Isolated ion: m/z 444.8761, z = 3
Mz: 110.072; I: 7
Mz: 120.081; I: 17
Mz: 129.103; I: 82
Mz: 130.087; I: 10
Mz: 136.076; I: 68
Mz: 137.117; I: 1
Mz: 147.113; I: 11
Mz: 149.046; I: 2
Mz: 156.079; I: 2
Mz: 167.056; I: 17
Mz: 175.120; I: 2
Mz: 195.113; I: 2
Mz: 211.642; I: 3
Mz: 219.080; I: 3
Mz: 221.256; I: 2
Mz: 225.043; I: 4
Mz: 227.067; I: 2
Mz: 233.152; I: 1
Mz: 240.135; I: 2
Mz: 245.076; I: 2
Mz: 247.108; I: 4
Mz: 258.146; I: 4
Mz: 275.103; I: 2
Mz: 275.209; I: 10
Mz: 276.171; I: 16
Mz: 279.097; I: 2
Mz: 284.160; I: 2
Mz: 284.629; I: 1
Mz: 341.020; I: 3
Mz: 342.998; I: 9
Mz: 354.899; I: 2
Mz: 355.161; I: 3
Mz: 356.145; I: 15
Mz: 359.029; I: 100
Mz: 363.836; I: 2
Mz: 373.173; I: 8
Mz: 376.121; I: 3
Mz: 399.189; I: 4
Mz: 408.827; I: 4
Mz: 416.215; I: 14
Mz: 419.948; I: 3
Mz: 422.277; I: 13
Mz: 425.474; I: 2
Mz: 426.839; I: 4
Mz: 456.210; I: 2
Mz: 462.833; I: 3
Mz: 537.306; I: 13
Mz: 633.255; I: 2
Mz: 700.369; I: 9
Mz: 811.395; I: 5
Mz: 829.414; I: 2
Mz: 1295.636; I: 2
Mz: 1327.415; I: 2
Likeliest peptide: KEDMEYDFKK
Confidence: 99%
Modified residues: none
Formula: C59H89N13O20S
Calculated monoisotopic mass: 1331.6068 Da
Mass error: -0.2 ppm
Share of listed intensity explained: 55%
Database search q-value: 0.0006
From protein: ZP domain-containing protein (A0A913X4J0)
Residues: 229-238
Measured neutral mass: 1331.606 Da
Identified fragments: 120.081 = imm F, 129.103 = y1-H2O, 130.087 = y1-NH3, 136.076 = imm Y, 147.113 = y1, 211.642 = y3++, 240.135 = b2-H2O, 258.146 = b2, 275.209 = y2, 355.161 = b3-H2O, 356.145 = b3-NH3, 373.173 = b3, 376.121 = int EDM, 422.277 = y3, 537.306 = y4, 633.255 = b5, 700.369 = y5, 811.395 = y6-H2O, 829.414 = y6

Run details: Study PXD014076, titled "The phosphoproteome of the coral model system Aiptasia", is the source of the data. Source species: Exaiptasia diaphana. Sample details: material: whole anemones; extract: TiO2 phosphopeptide enrichment after high pH fractionation. For digestion, trypsin was used. Fragments with a clear isotope pattern were recalculated as singly charged ions.